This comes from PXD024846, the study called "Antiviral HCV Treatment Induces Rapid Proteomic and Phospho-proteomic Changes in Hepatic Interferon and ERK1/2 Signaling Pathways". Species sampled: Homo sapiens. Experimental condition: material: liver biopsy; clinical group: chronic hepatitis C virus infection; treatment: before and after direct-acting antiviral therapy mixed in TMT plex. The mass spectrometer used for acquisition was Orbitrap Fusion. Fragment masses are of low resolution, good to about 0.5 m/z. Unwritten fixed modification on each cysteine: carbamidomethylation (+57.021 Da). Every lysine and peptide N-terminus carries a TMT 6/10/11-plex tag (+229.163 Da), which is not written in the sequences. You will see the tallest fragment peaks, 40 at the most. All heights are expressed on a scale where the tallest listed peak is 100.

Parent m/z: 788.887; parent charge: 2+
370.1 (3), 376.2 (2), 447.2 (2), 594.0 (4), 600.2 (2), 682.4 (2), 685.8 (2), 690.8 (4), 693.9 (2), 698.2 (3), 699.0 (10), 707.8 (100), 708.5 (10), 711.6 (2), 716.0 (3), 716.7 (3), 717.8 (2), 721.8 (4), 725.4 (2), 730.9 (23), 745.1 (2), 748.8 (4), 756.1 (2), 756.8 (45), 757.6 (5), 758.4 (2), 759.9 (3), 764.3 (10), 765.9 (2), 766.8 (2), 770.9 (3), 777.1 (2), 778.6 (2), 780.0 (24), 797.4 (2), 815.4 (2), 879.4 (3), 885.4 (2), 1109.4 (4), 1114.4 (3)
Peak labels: 370.1 b2-H3PO4+, 376.2 y1+, 447.2 y2+, 600.2 b4-H3PO4+, 698.2 b4+, 780.0 prec-H2O++, 797.4 b5+, 879.4 y6+, 885.4 b7-H3PO4+, 1109.4 y8+
First choice: AS[Phospho]TEVGEM[Oxidation]AK
Est. probability: 95%
PTMs: phosphorylation on S2 and oxidation on M8
Molecular formula: C57[13C]8H112N13[15N]2O25PS
Monoisotopic mass: 1575.7621 Da
Matched intensity: 15%
Observed mass: 1575.759 Da
Stretches of unproven order: A1-S2, T3-E4, G6-M8